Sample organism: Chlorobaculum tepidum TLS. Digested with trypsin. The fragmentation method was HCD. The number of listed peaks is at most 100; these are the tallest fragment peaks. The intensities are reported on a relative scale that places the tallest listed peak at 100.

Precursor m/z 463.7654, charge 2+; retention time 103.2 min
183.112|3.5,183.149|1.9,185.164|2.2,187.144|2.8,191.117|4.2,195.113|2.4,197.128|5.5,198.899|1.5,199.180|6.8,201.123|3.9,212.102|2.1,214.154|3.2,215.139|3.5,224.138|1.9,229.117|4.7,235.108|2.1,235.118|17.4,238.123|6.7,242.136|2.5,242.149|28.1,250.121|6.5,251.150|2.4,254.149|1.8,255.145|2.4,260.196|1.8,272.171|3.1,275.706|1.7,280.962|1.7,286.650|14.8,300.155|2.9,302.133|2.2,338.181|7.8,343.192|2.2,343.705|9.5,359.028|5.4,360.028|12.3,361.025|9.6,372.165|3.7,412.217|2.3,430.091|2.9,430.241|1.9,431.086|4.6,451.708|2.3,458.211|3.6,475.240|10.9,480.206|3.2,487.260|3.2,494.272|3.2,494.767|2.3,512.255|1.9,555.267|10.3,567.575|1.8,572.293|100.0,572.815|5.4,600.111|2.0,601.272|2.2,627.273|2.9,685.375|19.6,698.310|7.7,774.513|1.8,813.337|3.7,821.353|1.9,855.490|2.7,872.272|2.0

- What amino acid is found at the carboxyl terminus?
  Arginine, i.e. R.

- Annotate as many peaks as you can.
  338.181 y2+ +YR, 475.240 y3+ +H, 572.293 y4+ +P, 286.650 y4++, 685.375 y5+ +I, 343.192 y5++, 855.490 y7+ +GI, 242.149 b3+ +AGI, 458.211 y3-NH3+, 555.267 y4-NH3+, 224.138 b3-H2O+, 214.154 a3+, 235.118 PH internal

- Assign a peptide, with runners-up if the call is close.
  * AGIIPHYR [0.99]